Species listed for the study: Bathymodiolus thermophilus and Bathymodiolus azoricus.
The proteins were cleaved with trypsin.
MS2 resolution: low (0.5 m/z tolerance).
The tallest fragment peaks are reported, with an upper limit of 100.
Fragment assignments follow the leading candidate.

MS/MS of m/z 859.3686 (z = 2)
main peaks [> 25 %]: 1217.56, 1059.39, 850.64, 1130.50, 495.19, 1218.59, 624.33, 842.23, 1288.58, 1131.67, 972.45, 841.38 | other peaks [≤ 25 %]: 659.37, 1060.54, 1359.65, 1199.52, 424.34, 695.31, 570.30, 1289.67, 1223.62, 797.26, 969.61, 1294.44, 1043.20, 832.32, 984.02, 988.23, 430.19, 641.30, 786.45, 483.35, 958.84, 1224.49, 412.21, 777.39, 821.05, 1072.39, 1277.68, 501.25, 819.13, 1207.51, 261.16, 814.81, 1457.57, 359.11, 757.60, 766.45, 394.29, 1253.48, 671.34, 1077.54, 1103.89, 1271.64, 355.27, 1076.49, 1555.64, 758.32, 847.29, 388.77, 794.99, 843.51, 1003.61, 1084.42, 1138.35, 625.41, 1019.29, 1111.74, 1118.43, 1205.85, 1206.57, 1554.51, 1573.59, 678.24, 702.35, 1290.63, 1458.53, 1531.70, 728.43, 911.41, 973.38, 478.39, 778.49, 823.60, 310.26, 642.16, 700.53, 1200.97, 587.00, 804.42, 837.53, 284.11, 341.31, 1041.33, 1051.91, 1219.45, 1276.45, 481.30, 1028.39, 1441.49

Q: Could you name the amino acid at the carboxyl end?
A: Lysine, i.e. K.

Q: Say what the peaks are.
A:
261.16,y2
424.34,y3
495.19,y4
624.33,y5
695.31,y6
972.45,y8
1059.39,y9
1130.50,y10
1217.56,y11
1288.58,y12
1359.65,y13
1531.70,y15
766.45,y15(2+)
359.11,b4
430.19,b5
501.25,b6
659.37,b8
1223.62,b13
1294.44,b14
1457.57,b15
678.24,y6-NH3
841.38,y7-NH3
1041.33,y9-H2O
1199.52,y11-H2O
412.21,b5-H2O
570.30,b7-H2O
641.30,b8-H2O
728.43,b9-H2O
1076.49,b12-H2O
1276.45,b14-H2O
1554.51,b16-NH3
832.32,a10
850.64,precursor-H2O(2+)
625.41,y5 M+1
642.16,b8-H2O M+1
973.38,y8 M+1
1060.54,y9 M+1
1131.67,y10 M+1
1218.59,y11 M+1
1224.49,b13 M+1
1289.67,y12 M+1
1458.53,b15 M+1
1555.64,b16-NH3 M+1

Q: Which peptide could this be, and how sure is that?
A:
- GEGDAASASNYAEAYNK, probability 99%

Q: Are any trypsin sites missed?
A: It has none.

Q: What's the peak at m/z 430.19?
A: m/z 430.19, ion b5, the first 5 residues (GEGDA), charge 1+.